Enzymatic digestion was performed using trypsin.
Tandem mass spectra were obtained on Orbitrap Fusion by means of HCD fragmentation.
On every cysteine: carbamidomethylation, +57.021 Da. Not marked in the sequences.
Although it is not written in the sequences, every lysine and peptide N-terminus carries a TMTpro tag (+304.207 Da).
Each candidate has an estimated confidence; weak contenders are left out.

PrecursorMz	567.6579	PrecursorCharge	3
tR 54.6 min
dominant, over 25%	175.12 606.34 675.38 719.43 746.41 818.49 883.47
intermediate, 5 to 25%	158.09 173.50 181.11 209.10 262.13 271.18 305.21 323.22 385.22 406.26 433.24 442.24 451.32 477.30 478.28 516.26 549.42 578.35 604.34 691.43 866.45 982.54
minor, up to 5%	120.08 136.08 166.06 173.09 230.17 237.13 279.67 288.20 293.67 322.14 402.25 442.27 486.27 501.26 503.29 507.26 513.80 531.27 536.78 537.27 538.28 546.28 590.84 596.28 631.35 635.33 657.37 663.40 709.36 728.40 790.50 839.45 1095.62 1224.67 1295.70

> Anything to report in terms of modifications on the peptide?
None.

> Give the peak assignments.
y1 +R at 175.12, y2 +L at 288.20, y3 +N at 402.25, y4 +T at 503.29, y5 +T at 604.34, y6 +A at 675.38, y7 +A at 746.41, y8 +H at 883.47, y8^2+ at 442.24, y9 +V at 982.54, y10 +I at 1095.62, y11 +E at 1224.67, y12 +A at 1295.70, b1 +T at 406.26, b2 +A at 477.30, b3 +E at 606.34, b4 +I at 719.43, b5 +V at 818.49, b6^2+ +H at 478.28, b7^2+ +A at 513.80, y1-NH3 at 158.09, y2-NH3 at 271.18, y3-NH3 at 385.22, y4-NH3 at 486.27, y5-H2O^2+ at 293.67, y6-H2O at 657.37, y7-H2O at 728.40, y8-NH3 at 866.45, y8-H2O^2+ at 433.24, b9-H2O^2+ at 590.84, a3 at 578.35, a4 at 691.43, a5 at 790.50, int. AT at 173.09, int. HA-CO at 181.11, int. HA at 209.10, int. VH at 237.13, tag ion at 305.21

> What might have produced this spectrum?
TAEIVHAATTNLR [0.99]

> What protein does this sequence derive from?
Dual E2 ubiquitin-conjugating enzyme/E3 ubiquitin-protein ligase BIRC6 (Birc6, A0A0G2JZ53), residues 4576 to 4588.